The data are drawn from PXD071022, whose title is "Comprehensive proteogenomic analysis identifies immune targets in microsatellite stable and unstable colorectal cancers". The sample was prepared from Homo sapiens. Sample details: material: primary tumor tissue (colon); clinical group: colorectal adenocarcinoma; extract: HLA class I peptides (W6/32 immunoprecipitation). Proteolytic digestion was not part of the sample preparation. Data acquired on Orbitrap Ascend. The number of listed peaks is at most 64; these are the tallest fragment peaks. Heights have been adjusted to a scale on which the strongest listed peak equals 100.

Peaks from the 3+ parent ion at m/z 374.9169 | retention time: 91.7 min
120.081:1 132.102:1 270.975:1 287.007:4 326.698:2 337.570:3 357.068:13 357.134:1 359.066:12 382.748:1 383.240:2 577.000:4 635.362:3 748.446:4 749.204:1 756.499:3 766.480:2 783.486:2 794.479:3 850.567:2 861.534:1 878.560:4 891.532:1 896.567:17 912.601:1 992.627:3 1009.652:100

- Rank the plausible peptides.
  IPRLERILL
Posterior probability: 0.99

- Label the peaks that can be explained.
  - y1, 132.102
- b6^2+, 383.240
- b6-17, 748.446
- y6, 756.499
- a7, 850.567
- b7-17, 861.534
- b7, 878.560
- y7, 912.601
- y8-17, 992.627
- y8, 1009.652

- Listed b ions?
  b6 and b7.

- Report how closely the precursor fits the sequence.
  m/z (calc) = 374.9168; error = +0.4 ppm.

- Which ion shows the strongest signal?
  m/z 1009.652 corresponds to y8, i.e. the last 8 residues (PRLERILL), charge 1+.

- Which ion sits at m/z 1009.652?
  Assignment for m/z 1009.652: y8, i.e. the last 8 residues (PRLERILL), charge 1+.